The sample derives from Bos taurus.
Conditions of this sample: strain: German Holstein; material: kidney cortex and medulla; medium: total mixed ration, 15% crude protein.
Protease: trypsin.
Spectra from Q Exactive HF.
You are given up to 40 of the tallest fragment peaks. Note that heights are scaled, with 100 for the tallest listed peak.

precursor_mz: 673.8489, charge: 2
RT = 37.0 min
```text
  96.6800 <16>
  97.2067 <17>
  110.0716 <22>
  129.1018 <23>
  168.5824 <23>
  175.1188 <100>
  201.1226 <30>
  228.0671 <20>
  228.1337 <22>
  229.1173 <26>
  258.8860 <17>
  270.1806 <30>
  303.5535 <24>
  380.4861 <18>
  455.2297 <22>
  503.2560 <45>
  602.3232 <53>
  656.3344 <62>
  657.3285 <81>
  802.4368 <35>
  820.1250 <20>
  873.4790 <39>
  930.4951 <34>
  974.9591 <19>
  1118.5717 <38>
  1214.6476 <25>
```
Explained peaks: 175.1188: y1 +R | 503.2560: y5 | 602.3232: y6 +V | 802.4368: y8 +SL | 873.4790: y9 +A | 930.4951: y10 +G | 1118.5717: y12 +TS | 229.1173: b2 +EV | 201.1226: a2 | 228.1337: int VGA | 270.1806: int LVG
ID: EVTSGASLVGAEAR [very strong, 99%]
Formula: C55H95N17O22
Monoisotopic mass: 1345.6838 Da
Share of listed intensity explained: 52%
Bond coverage: 7 of 13
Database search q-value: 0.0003
Source protein: DNA fragmentation factor subunit beta (DFFB, Q58CZ0)
Protein positions: 173-186
Protein's organism: Bos taurus
Measured neutral mass: 1345.683 Da
Order not shown by the fragments: E1-V2, T3-S4, S7-L8, G10-A13